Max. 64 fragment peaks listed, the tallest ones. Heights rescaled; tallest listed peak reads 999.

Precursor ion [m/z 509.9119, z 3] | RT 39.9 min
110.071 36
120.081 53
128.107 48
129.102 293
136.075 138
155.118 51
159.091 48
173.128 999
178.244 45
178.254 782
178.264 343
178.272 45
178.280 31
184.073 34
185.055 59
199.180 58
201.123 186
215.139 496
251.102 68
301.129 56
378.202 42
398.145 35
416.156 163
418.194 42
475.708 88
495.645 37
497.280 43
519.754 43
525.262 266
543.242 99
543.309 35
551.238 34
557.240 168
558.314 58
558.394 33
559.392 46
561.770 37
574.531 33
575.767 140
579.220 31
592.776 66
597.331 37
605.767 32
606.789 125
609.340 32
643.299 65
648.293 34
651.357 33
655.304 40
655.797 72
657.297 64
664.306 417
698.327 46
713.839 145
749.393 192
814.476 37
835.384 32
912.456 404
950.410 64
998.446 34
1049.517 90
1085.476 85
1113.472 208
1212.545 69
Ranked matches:
- TVDYHYSRQYPV - 0.99
Modified residues: none; Elemental formula: C70H98N18O21; Calculated mass: 1526.7154 Da; Neutral mass: 1526.714 Da
Peak annotations:
110.071 immonium H
136.075 immonium Y
173.128 a2
201.123 b2
215.139 y2
251.102 YS internal
301.129 YH internal
378.202 y3
416.156 DYH internal
525.262 y8 2+
575.767 b9 2+
579.220 DYHY internal
606.789 y9 2+
648.293 b10-H2O 2+
655.304 y10-H2O 2+
655.797 y10-NH3 2+
657.297 b10 2+
664.306 y10 2+
713.839 y11 2+
749.393 y6
912.456 y7
1049.517 y8

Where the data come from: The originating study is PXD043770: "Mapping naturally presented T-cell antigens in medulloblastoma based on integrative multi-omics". The sample is from Homo sapiens. Sample details: material: brain tumor tissue; clinical group: medulloblastoma; extract: HLA class II immunoprecipitation (Tü39 and L243). Note that the peptides were measured with no protease digestion. Fragmentation by HCD; spectra measured on Orbitrap Fusion Lumos.